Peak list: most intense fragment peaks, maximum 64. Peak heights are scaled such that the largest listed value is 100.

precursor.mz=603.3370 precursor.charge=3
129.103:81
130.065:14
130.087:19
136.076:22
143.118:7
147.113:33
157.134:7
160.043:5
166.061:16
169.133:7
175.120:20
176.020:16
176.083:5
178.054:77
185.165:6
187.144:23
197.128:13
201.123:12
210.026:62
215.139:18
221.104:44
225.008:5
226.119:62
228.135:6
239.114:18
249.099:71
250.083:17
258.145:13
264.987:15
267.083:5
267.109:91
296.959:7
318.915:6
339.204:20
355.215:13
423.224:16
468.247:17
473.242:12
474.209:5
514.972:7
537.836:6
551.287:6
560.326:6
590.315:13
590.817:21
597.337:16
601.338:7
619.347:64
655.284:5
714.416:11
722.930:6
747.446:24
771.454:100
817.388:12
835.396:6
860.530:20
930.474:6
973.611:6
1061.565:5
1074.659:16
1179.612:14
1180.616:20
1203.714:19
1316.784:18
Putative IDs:
  EHPQIETLLKPVFEK (prob. 0.99)
PTMs: none | Molecular formula: C84H134N20O24 | Precursor mass error: +0.7 ppm | Share of listed intensity explained: 65% | Cleavages seen: 12 of 14 | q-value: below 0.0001 | Observed mass: 1806.989 Da | Order not fixed by the main ion series: P11-V12, F13-E14
Annotation:
129.103	y1-H2O
130.087	y1-NH3
147.113	y1
169.133	int PV-CO
187.144	int TL-CO
197.128	int PV
215.139	int TL
226.119	int PQ
239.114	a2
249.099	b2-H2O
258.145	y2-H2O
267.109	b2
339.204	int PQI
423.224	y3
468.247	int PQIE
473.242	int PVFE
474.209	b4-H2O
537.836	y9^2
560.326	y14^3
597.337	prec-H2O^3
601.338	y5-H2O
619.347	y5
714.416	y12-NH3^2
722.930	y12^2
747.446	y6
771.454	y13^2
817.388	b7-H2O
835.396	b7
860.530	y7
930.474	b8-H2O
973.611	y8
1061.565	b9
1074.659	y9
1203.714	y10
1316.784	y11

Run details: Digestion protease: trypsin. Instrument used: Q Exactive.